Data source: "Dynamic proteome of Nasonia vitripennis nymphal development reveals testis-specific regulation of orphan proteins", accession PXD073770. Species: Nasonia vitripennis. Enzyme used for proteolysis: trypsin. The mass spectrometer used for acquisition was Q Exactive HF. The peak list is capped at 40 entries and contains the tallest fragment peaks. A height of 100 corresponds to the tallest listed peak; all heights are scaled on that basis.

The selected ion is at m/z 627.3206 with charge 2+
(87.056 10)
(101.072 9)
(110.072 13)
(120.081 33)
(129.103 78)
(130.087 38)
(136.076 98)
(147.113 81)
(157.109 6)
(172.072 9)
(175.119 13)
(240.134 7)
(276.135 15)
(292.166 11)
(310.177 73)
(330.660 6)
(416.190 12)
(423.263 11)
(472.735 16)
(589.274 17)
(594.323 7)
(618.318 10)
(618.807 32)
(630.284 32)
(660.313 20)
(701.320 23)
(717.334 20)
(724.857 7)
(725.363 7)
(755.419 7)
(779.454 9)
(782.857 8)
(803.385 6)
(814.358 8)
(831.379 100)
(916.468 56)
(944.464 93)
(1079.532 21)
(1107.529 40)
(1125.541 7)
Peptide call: RMETAAGNLYK
Probability: 0.99
Not ruled out: none in contention
Modifications: none
Explained intensity: 82%
Backbone bonds with an ion: 6 of 10
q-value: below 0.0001
Neutral mass: 1252.627 Da
Interpreted peaks: b(8) at 831.379, Imm-Y at 136.076, b(9) at 944.464, y(1) at 147.113, y(1)-H2O at 129.103, y(2) at 310.177, a(9) at 916.468, b(10) at 1107.529, y(1)-NH3 at 130.087, prec-NH3(2+) at 618.807, y(10)-H2O at 1079.532, b(7) at 717.334, b(6) at 660.313, b(5) at 589.274, b(9)(2+) at 472.735, b(8)(2+) at 416.190, y(3) at 423.263, y(2)-H2O at 292.166, prec-H2O(2+) at 618.318, Imm-N at 87.056, int(GN) at 172.072, b(8)-NH3 at 814.358, y(5) at 594.323, a(8) at 803.385, b(6)(2+) at 330.660